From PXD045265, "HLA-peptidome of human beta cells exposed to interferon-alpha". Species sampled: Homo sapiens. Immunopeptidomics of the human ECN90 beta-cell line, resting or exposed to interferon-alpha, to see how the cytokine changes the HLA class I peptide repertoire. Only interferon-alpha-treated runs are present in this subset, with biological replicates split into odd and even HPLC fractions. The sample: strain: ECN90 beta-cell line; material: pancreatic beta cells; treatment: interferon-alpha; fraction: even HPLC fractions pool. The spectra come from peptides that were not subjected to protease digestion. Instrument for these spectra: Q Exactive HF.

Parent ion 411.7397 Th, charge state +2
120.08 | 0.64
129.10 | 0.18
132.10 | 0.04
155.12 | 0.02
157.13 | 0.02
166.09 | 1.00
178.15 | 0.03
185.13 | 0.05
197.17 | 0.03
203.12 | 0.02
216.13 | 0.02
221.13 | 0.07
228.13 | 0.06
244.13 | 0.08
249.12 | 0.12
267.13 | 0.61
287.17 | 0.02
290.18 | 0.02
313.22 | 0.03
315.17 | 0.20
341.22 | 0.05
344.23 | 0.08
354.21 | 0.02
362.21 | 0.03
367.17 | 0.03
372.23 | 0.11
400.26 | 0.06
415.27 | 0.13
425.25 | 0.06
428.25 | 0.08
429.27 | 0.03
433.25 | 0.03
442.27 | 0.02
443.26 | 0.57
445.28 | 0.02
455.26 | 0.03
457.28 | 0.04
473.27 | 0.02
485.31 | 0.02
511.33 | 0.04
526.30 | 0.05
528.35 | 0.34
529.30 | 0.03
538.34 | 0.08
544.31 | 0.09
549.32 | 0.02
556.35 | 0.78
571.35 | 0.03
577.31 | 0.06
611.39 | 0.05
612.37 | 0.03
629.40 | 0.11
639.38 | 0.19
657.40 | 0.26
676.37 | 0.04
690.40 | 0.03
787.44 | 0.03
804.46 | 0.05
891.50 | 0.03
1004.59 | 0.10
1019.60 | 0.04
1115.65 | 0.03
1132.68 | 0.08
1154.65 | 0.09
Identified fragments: 166.09 y1 | 267.13 y2 | 216.13 b2 | 372.23 b4 | 443.26 b5 | 556.35 b6 | 657.40 b7 | 249.12 y2-H2O | 362.21 y3-H2O | 433.25 y4-H2O | 676.37 y7-H2O | 354.21 b4-H2O | 425.25 b5-H2O | 538.34 b6-H2O | 639.38 b7-H2O | 344.23 a4 | 415.27 a5 | 528.35 a6 | 629.40 a7 | 157.13 internal AI-CO | 185.13 internal AI | 228.13 internal GVA | 244.13 internal SGV | 315.17 internal SGVA | 341.22 internal GVAI | 120.08 Imm-F
Top hit: KSGVAITF [98%]
PTMs: none
Chemical formula: C38H63N9O11
Calculated monoisotopic mass: 821.4647 Da
Error: +0.2 ppm
Source protein: Probable ATP-dependent RNA helicase DDX23 (DDX23, Q9BUQ8)
Position in protein: 760-767
Species: Homo sapiens
Precursor neutral mass: 821.465 Da